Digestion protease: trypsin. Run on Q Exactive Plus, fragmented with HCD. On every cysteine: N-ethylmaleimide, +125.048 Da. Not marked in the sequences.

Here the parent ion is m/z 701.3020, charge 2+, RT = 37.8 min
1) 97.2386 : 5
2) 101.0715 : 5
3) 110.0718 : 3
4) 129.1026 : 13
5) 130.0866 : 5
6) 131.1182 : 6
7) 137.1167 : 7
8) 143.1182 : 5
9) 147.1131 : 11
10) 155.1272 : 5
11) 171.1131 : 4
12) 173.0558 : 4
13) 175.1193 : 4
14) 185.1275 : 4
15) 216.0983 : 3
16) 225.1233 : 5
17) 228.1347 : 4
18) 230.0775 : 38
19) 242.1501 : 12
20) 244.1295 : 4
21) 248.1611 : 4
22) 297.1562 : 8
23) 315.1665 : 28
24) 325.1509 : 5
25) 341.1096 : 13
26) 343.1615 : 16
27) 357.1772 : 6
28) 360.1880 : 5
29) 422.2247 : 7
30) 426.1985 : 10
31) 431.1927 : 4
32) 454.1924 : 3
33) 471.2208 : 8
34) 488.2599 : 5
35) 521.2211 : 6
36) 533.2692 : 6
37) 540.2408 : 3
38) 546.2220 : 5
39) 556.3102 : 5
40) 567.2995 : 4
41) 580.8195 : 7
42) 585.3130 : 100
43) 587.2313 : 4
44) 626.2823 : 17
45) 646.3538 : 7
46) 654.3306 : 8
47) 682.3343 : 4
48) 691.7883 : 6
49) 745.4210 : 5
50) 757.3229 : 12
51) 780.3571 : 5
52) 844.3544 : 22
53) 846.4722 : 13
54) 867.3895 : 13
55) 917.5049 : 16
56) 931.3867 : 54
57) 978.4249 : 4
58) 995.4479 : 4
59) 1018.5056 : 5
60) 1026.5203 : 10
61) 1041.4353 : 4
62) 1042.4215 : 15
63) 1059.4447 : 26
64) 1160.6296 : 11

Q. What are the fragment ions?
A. immonium Q at 101.0715, y1-H2O at 129.1026, y1-NH3 at 130.0866, y1 at 147.1131, b2 at 173.0558, int GGL at 228.1347, b3 at 230.0775, y2 at 248.1611, a4 at 315.1665, b4-H2O at 325.1509, b4 at 343.1615, y4 at 422.2247, b5-NH3 at 454.1924, b5 at 471.2208, y10-H2O^2 at 521.2211, b6-H2O at 540.2408, y6 at 626.2823, y7 at 757.3229, y8-CH4SO at 780.3571, y8 at 844.3544, y9-CH4SO at 867.3895, y9 at 931.3867, y10-CH4SO at 995.4479, y10-H2O at 1041.4353, y10-NH3 at 1042.4215, y10 at 1059.4447

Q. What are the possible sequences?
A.
- N[Deamidated]GGLQSSMGM[Oxidation]SSTK	very high, 98%

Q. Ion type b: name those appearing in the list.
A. b2, b3, b4 and b5.

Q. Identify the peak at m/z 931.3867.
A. mz=931.3867; ion=y9; description=the last 9 residues (SSMGMSSTK), charge 1+

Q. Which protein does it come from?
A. Stromal interaction molecule homolog (Stim, P83094), residues 524 to 537; number of other genes with the same peptide: 2.

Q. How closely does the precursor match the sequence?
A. Expected m/z 701.3029; deviation -1.2 ppm.